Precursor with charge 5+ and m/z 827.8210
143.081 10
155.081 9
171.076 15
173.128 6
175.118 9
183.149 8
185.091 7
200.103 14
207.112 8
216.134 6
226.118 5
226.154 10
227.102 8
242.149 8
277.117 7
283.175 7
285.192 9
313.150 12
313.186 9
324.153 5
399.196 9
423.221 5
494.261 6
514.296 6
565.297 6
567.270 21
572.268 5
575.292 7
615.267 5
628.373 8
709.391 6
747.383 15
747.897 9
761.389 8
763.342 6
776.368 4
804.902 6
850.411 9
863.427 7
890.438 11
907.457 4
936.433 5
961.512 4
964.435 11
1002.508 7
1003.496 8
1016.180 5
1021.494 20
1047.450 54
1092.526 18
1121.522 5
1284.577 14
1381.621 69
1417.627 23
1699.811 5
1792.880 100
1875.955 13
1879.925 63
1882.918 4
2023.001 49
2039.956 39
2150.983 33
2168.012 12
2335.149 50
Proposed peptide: KDVNDTGSFKPPEVASKPSGAPIIGPKPTSQNQFSEHDK (0.90)
Calculated monoisotopic mass: 4134.0658 Da; Precursor error: +0.7 ppm; Bond coverage: 11 of 38; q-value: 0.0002; Species: Homo sapiens; Measured neutral mass: 4134.069 Da
Annotation: 1879.925 (b18-H2O), 2335.149 (y22), 2023.001 (y18), 1417.627 (y12), 567.270 (y15+++), 1021.494 (b20++), 1092.526 (b10), 200.103 (y3++), 313.150 (int PSGA), 964.435 (b9), 313.186 (int SKP), 850.411 (y15++), 399.196 (y3), 1003.496 (y18-NH3++), 227.102 (b2-NH3), 283.175 (int GPK), 494.261 (int PPEVA), 216.134 (a2), 572.268 (b5), 226.118 (b2-H2O), 615.267 (y5), 324.153 (int PPE), 1699.811 (y15), 936.433 (a9), 423.221 (int PPEV), 907.457 (y26+++)

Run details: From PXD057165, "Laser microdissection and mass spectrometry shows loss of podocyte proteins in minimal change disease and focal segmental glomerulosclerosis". The specimen is from Homo sapiens. Experimental condition: material: kidney glomeruli (laser-microdissected, FFPE biopsy); clinical group: membranous nephropathy. enzyme=trypsin. Spectra from Q Exactive.